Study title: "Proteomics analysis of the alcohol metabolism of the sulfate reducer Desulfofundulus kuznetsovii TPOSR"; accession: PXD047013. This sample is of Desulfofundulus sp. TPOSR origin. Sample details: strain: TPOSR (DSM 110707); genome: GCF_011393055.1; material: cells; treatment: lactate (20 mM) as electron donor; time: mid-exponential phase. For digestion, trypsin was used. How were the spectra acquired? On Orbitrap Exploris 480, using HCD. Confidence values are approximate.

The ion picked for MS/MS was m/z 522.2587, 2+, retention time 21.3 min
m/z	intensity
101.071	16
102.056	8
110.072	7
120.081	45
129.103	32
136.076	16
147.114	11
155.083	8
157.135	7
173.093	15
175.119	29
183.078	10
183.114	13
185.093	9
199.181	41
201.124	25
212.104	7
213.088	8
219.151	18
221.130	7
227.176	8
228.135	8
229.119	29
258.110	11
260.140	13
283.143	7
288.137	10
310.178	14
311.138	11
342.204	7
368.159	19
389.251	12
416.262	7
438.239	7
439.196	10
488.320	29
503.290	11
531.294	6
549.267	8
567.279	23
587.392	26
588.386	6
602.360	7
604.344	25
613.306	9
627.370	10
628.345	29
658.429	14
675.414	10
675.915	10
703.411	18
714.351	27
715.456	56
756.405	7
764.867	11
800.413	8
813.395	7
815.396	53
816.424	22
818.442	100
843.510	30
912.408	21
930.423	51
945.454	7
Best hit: LDTFEQYK (99%)
Formula: C48H70N10O16; Explained intensity: 34%; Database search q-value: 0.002; Cleavage: one end was not made by the enzyme; Order taken from the database: none
Ion assignments:
mz,ion
147.114,y1
310.178,y2
438.239,y3
567.279,y4
714.351,y5
815.396,y6
930.423,y7
229.119,b2
129.103,y1-H2O
549.267,y4-H2O
912.408,y7-H2O
201.124,a2
101.071,imm Q
102.056,imm E
120.081,imm F
136.076,imm Y